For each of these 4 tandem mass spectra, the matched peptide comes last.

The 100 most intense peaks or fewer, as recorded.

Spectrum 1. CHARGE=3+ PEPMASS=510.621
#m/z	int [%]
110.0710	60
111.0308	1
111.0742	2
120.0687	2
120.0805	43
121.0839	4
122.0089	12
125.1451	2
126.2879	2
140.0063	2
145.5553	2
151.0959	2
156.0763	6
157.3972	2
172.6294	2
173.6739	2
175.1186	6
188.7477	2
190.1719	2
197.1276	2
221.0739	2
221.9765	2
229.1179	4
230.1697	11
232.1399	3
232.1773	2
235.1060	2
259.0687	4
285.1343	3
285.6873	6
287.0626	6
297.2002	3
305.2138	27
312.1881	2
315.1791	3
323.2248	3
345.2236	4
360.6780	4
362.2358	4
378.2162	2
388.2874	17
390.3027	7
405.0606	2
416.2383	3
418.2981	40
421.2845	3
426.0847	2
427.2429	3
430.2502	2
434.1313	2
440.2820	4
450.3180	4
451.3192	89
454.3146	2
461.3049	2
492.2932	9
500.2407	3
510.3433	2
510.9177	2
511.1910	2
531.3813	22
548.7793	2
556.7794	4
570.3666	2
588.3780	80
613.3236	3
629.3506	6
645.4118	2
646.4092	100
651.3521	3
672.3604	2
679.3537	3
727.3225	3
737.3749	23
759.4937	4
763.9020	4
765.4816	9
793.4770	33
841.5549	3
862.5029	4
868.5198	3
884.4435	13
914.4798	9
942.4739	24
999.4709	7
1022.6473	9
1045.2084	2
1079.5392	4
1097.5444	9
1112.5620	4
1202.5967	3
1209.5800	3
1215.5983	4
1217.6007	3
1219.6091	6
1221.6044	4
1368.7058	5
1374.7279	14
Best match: [+304.2071]-LIDFC[+45.9877]HK[+304.2071], very likely, 90%
Assignments:
ion	m/z
Imm-H	110.0710
Imm-H M+1	111.0742
Imm-F	120.0805
Imm-F M+1	121.0839
internal-ID	229.1179
internal-C[+45.9877]H-CO	259.0687
internal-C[+45.9877]H	287.0626
intact tag	305.2138
y3-NH3++	360.6780
a1	390.3027
b1	418.2981
internal-FC[+45.9877]H	434.1313
y1	451.3192
y5++	500.2407
b2	531.3813
y6++	556.7794
y2-H2O	570.3666
y2	588.3780
b3	646.4092
y3	737.3749
a4	765.4816
b4	793.4770
y4	884.4435
a5	914.4798
b5	942.4739
y5	999.4709
b6	1079.5392
y6	1112.5620

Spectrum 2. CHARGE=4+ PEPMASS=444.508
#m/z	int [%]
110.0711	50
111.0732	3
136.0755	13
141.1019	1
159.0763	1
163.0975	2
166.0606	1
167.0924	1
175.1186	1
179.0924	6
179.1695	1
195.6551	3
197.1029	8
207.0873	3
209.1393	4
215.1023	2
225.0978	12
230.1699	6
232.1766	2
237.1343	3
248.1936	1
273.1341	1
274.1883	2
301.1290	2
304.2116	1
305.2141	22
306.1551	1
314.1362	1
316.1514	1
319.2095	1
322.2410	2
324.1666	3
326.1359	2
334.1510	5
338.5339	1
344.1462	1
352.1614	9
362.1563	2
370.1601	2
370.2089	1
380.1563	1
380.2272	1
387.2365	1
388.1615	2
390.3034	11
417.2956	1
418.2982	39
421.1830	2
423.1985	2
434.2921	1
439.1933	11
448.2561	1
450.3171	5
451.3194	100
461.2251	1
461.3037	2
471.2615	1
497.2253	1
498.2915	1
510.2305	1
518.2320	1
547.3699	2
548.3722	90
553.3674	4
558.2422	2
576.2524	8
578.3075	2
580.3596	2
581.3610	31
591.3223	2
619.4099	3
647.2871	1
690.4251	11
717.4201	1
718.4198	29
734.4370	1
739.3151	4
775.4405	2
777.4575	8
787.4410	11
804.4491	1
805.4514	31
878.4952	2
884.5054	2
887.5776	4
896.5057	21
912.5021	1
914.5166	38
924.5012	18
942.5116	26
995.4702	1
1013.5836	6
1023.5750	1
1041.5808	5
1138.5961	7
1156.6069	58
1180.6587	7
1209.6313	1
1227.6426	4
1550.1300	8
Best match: [TMTpro]-IYHSHVDAPK[TMTpro], near certain, 99%
Assignments:
ion	m/z
Imm-H	110.0711
Imm-H M+1	111.0732
Imm-Y	136.0755
internal-HS-CO	197.1029
internal-HS-H2O	207.0873
internal-HV-CO	209.1393
internal-VD	215.1023
internal-HS	225.0978
internal-HV	237.1343
internal-YH-CO	273.1341
internal-YH	301.1290
intact tag	305.2141
internal-SHV-H2O	306.1551
internal-SHV	324.1666
internal-HSH-H2O	344.1462
internal-HVD	352.1614
internal-HSH	362.1563
internal-YHS	388.1615
a1	390.3034
b1	418.2982
internal-HVDA	423.1985
y1-NH3	434.2921
internal-SHVD	439.1933
y1	451.3194
internal-HSHV	461.2251
y2	548.3722
a2	553.3674
b2	581.3610
y3	619.4099
a3	690.4251
b3	718.4198
y4	734.4370
a4	777.4575
b4-H2O	787.4410
b4	805.4514
a5	914.5166
b5-H2O	924.5012
b5	942.5116
a6	1013.5836
b6-H2O	1023.5750
b6	1041.5808
b7-H2O	1138.5961
b7	1156.6069
b8-H2O	1209.6313
b8	1227.6426

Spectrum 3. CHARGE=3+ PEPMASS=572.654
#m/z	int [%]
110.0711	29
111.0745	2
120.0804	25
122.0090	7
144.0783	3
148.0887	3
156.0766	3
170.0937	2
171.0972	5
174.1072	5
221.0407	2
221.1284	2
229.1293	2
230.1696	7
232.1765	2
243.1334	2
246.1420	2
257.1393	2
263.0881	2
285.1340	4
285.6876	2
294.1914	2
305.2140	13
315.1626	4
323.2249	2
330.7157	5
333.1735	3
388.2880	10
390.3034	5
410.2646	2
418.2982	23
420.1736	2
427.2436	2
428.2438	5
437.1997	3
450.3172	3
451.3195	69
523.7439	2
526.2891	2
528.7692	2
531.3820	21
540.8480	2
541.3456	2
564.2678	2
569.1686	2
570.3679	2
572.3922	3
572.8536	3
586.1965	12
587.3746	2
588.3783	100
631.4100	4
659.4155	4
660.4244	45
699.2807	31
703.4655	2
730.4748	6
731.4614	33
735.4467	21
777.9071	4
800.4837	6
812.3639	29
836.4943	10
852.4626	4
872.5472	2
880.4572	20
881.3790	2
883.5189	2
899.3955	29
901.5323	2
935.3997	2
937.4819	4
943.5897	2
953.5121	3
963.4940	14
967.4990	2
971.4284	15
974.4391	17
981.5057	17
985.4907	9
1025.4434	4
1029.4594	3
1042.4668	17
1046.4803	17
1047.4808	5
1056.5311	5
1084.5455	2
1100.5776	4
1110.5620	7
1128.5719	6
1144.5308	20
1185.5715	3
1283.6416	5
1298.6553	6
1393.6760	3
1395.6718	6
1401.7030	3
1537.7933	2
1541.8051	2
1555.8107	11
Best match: [+304.2071]-LLEAC[+45.9877]TFHK[+304.2071], very likely, 90%
Assignments:
ion	m/z
Imm-H	110.0711
Imm-H M+1	111.0745
Imm-F	120.0804
internal-AC[+45.9877]	221.0407
internal-LE	243.1334
internal-FH-CO	257.1393
internal-FH	285.1340
intact tag	305.2140
a1	390.3034
b1	418.2982
y1	451.3195
y6++	528.7692
b2	531.3820
y2-H2O	570.3679
y2	588.3783
b3	660.4244
a4	703.4655
b4	731.4614
y3	735.4467
y4	836.4943
a5	852.4626
b5	880.4572
a6	953.5121
b6-H2O	963.4940
b6	981.5057
y5	985.4907
y6	1056.5311
a7	1100.5776
b7-H2O	1110.5620
b7	1128.5719
y7	1185.5715
y8	1298.6553

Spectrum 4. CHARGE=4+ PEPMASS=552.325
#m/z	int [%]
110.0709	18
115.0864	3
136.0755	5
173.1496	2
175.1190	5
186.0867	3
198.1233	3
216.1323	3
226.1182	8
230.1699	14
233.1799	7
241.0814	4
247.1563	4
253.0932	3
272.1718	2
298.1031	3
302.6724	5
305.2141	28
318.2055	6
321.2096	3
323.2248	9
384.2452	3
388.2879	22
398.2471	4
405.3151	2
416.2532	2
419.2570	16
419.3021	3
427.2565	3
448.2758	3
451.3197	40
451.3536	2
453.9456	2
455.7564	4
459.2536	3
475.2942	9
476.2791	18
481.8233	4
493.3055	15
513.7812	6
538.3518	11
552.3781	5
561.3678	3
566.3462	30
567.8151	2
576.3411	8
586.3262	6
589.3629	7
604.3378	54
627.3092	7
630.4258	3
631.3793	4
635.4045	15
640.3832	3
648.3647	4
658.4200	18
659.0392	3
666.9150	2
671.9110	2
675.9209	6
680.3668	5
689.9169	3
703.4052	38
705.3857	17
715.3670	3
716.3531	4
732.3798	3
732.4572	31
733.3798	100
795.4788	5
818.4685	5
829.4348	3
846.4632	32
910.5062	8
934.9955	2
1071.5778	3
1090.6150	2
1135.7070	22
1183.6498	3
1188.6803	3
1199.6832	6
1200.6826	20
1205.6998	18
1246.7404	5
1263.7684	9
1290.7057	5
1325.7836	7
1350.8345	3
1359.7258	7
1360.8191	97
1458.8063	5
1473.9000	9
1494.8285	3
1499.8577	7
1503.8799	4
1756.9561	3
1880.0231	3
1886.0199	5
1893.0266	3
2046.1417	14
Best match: [TMTpro]-NGQELPQK[TMTpro]HDK[TMTpro], near certain, 99%
Assignments:
ion	m/z
Imm-H	110.0709
internal-GQ	186.0867
internal-PQ-CO	198.1233
internal-PQ	226.1182
internal-HD	253.0932
intact tag	305.2141
b1	419.2570
y1	451.3197
b2-NH3	459.2536
b2	476.2791
internal-QK[TMTpro]	561.3678
y2	566.3462
a3	576.3411
b3-H2O	586.3262
b3	604.3378
internal-PQK[TMTpro]	658.4200
y6-H2O++	671.9110
y3	703.4052
a4	705.3857
b4-H2O	715.3670
b4-NH3	716.3531
b4	733.3798
internal-PQK[TMTpro]H	795.4788
a5	818.4685
b5-NH3	829.4348
b5	846.4632
internal-PQK[TMTpro]HD	910.5062
b7	1071.5778
y4	1135.7070
y5-NH3	1246.7404
y5	1263.7684
y6	1360.8191
y7	1473.9000
b8	1503.8799

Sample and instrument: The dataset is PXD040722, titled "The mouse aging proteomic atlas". Taxon: Mus musculus. Digestion enzyme: trypsin. The instrument was Orbitrap Fusion Lumos.